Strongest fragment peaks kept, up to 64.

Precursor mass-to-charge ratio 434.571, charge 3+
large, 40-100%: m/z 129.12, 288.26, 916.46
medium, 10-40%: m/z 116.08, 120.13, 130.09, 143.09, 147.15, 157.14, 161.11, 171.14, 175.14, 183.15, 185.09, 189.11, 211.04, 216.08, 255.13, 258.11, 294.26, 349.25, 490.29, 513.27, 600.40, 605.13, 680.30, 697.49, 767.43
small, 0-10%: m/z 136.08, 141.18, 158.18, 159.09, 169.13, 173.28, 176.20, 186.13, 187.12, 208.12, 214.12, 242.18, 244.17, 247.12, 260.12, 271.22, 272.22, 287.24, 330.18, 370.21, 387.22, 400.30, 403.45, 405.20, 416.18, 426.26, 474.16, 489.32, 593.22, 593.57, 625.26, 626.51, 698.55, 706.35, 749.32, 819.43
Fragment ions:
- 143.09: a_2
- 157.14: y_1-H2O
- 171.14: b_2
- 175.14: y_1
- 242.18: b_5(2+)
- 258.11: b_3
- 271.22: y_2-NH3
- 288.26: y_2
- 349.25: b_7(2+)
- 490.29: y_4
- 697.49: b_7
- 698.55: b_7 13C
- 706.35: y_6
- 819.43: y_7
- 916.46: y_8
Peptide: LGSKPLTDSDIR, secure, 99%
Molecular formula: C55H96N16O20
Matched intensity: 36%
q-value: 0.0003
Source protein: Hemerythrin-like domain-containing protein (AB1Y20_012473, A0AB34IKY2)
Residues: 97-108
Organism: Prymnesium parvum
Precursor neutral mass: 1300.691 Da
Residues whose order the peaks leave open: L1-G2, S9-D10

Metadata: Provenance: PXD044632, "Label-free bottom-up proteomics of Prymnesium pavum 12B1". Sample source (organism): Prymnesium parvum. The digesting enzyme was trypsin. Measured on Orbitrap Fusion (HCD). Low-resolution MS/MS; allow 0.5 m/z on fragment masses.